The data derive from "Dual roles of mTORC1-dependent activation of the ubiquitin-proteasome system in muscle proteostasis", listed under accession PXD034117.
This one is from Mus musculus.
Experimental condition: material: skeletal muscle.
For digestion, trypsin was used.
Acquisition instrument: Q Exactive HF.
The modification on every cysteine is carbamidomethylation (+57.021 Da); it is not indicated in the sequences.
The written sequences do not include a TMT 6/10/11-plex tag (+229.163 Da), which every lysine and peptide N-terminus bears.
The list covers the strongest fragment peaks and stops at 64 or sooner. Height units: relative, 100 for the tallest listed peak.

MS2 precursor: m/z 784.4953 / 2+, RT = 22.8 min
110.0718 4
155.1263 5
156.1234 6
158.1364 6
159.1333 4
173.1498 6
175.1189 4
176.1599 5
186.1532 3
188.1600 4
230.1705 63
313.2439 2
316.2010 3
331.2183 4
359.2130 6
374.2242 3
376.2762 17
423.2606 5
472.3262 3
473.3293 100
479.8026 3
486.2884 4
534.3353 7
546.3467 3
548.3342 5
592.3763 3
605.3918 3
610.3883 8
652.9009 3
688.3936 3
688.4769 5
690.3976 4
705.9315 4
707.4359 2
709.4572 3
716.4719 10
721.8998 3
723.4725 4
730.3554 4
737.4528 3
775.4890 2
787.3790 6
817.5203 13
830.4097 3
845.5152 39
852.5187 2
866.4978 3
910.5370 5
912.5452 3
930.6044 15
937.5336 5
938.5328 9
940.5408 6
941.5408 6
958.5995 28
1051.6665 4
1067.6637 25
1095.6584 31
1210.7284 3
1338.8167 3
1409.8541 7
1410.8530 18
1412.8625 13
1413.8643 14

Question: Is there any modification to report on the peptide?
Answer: Negative.

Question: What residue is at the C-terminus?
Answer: Lysine (K).

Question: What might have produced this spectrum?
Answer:
1) EKELHPK - very high

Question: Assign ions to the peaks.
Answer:
* 110.0718 = imm(H)
* 230.1705 = intact tag
* 331.2183 = a1
* 359.2130 = b1
* 376.2762 = y1
* 473.3293 = y2
* 479.8026 = b4++
* 548.3342 = b5++
* 592.3763 = y3-H2O
* 605.3918 = y6++
* 610.3883 = y3
* 688.4769 = a2
* 716.4719 = b2
* 723.4725 = y4
* 737.4528 = KELH internal
* 775.4890 = prec-H2O++
* 817.5203 = a3
* 845.5152 = b3
* 852.5187 = y5
* 930.6044 = a4
* 958.5995 = b4
* 1067.6637 = a5
* 1095.6584 = b5

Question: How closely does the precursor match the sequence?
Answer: Calc. m/z 784.4924, error +3.7 ppm.

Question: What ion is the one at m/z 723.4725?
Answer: Peak m/z 723.4725 -> y4: the last 4 residues (LHPK), charge 1+.